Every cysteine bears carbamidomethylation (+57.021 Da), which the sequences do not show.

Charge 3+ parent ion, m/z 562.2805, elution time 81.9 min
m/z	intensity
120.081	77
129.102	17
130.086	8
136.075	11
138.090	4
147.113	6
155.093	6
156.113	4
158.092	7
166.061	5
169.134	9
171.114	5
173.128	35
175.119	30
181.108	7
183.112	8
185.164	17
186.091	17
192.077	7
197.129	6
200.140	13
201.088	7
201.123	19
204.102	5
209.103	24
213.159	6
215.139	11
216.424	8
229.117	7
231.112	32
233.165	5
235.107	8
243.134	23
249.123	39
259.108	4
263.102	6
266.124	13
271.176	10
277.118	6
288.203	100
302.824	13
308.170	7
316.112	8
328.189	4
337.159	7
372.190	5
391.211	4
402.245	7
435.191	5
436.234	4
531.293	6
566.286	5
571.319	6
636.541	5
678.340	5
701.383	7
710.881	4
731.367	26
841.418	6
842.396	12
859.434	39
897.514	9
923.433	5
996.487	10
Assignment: EFLEVAHQAEQDLR (confident)
Modifications: none
Elemental formula: C73H113N21O25
Calculated mass: 1683.8216 Da
Mass error: -1.2 ppm
Backbone bonds with an ion: 7 of 13
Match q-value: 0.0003
Observed mass: 1683.820 Da
Explained peaks: 120.08 immonium F | 158.09 y1-NH3 | 171.11 int VA | 175.12 y1 | 181.11 int AH-CO | 201.09 int AE | 201.12 int EV-CO | 209.10 int AH | 215.14 int LE-CO | 229.12 int EV | 243.13 int LE | 249.12 a2 | 259.11 b2-H2O | 266.12 int HQ | 271.18 y2-NH3 | 277.12 b2 | 288.20 y2 | 308.17 int VAH | 372.19 b3-H2O | 436.23 int VAHQ | 531.29 y4 | 731.37 y6 | 841.42 y7-H2O | 842.40 y7-NH3 | 859.43 y7 | 996.49 y8

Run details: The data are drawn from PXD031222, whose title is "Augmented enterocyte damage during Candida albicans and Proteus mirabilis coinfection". Species in the dataset: Candida albicans and Proteus mirabilis HI4320. Pellets were bead-beaten in SDS lysis buffer; supernatants were concentrated on C4 SPE. Proteins were reduced, alkylated, acetone-precipitated and digested with trypsin/LysC. Nano-LC on a 50 cm C18 column, positive ESI, Q Exactive HF data-dependent Top15 HCD, label-free. The sample: strain: HI4320; medium: KBM cell culture medium; treatment: none (unconditioned medium); time: 5 h. Cleaved with trypsin. The instrument in this experiment was Q Exactive HF.